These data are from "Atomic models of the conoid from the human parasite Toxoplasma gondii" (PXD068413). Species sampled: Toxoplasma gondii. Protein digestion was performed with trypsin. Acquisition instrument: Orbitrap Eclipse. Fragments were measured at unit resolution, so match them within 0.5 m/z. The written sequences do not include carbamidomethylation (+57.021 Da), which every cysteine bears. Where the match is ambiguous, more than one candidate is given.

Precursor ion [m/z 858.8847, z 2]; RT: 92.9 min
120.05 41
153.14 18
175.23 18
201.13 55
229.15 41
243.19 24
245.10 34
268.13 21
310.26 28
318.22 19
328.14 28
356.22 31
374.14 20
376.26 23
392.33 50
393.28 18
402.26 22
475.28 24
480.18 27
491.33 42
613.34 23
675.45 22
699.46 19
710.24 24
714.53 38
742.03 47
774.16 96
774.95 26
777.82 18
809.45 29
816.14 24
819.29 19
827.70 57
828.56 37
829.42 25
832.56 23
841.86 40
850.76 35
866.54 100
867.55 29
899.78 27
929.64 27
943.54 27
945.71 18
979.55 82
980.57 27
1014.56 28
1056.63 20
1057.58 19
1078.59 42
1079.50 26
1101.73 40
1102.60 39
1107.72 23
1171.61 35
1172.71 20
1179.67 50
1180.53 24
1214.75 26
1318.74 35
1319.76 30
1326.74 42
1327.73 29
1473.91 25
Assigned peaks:
ion	m/z
imm. F	120.05
b2-H2O	153.14
y1	175.23
b3	268.13
y5	699.46
y12²⁺	774.16
y7	943.54
y8	1056.63
y9	1171.61
y9 M+1	1172.71
y10	1318.74
y10 M+1	1319.76
Peptide: GLPMFDLDEFM(+15.99)ETR, 90%
Molecular formula: C75H113N17O25S2
Precursor error: +0.8 ppm
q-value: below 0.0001